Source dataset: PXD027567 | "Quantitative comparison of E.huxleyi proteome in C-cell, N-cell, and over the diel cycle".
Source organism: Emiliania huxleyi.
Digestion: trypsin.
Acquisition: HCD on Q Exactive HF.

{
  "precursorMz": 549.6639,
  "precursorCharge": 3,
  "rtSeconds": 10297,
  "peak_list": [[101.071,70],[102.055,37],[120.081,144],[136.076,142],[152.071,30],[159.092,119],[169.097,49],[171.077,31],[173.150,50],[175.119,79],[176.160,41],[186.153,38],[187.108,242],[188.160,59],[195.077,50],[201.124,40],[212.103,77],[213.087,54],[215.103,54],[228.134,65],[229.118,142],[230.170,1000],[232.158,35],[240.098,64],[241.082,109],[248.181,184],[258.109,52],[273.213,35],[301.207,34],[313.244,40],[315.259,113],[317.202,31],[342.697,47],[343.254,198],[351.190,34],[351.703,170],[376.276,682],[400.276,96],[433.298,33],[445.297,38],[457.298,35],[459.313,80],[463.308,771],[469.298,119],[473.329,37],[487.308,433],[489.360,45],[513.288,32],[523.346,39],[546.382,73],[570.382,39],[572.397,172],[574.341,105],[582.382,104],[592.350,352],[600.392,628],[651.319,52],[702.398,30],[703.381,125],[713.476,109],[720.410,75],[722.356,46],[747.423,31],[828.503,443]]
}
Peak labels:
101.071  immonium Q
102.055  immonium E
187.108  int DV-CO
201.124  int SL
215.103  int DV
228.134  int VQ
229.118  int LD
230.170  whole tag
232.158  y2^2
240.098  int QE-H2O
258.109  int QE
315.259  a1
343.254  b1
351.703  y4-H2O^2
376.276  y1
400.276  b2
445.297  y2-H2O
459.313  a3
463.308  y2
469.298  b3-H2O
487.308  b3
572.397  a4
574.341  y3-H2O
582.382  b4-H2O
592.350  y3
600.392  b4
702.398  y4-H2O
703.381  y4-NH3
713.476  b5
720.410  y4
828.503  b6
Peptide: (+229.16)-IGSLLDVQESK(+229.16) (prob. 99%)
Modifications: a TMT 6/10/11-plex tag on the N-terminus and a TMT 6/10/11-plex tag on K11 | Chemical formula: C67[13C]8H129N15[15N]2O23 | Monoisotopic mass: 1645.9656 Da | Precursor mass error: +2.6 ppm | Share of listed intensity explained: 77% | Bonds covered: 10 of 10 | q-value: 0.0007